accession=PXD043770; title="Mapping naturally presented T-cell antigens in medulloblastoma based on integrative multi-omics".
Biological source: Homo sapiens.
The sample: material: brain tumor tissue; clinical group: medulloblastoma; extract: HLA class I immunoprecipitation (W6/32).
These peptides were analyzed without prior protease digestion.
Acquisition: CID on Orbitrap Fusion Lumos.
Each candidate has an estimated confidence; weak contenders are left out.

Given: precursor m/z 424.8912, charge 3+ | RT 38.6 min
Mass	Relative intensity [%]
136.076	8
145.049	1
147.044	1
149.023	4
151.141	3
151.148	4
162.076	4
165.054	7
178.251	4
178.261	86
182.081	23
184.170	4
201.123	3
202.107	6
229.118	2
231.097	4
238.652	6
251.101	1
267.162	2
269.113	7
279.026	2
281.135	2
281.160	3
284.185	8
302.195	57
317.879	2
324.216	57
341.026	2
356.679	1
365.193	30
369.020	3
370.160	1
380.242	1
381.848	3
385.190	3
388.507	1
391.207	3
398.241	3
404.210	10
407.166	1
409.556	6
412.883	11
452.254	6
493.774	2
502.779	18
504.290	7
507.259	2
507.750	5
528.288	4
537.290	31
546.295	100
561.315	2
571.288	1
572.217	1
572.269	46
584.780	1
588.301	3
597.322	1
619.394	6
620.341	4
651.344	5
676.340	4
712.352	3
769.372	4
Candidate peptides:
* SRFLGDKVTSY | 0.99
Mods: none | Formula: C57H89N15O18 | Theoretical neutral mass: 1271.6510 Da | Precursor error: +0.6 ppm | Backbone bonds with an ion: 7 of 10 | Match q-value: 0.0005 | From protein: Basement membrane-specific heparan sulfate proteoglycan core protein (HSPG2, P98160) | Location: 995-1005 | Taxon: Homo sapiens | Observed mass: 1271.652 Da
Explained peaks:
* 546.295 = b10++
* 537.290 = b10-H2O++
* 182.081 = y1
* 502.779 = b9++
* 136.076 = immonium Y
* 504.290 = b4
* 269.113 = y2
* 452.254 = b8++
* 676.340 = b6
* 769.372 = y7
* 385.190 = y7++
* 391.207 = b3
* 281.160 = b5++
* 712.352 = y6
* 561.315 = b5
* 493.774 = b9-H2O++
* 370.160 = y3
* 251.101 = y2-H2O
* 356.679 = y6++
* 597.322 = y5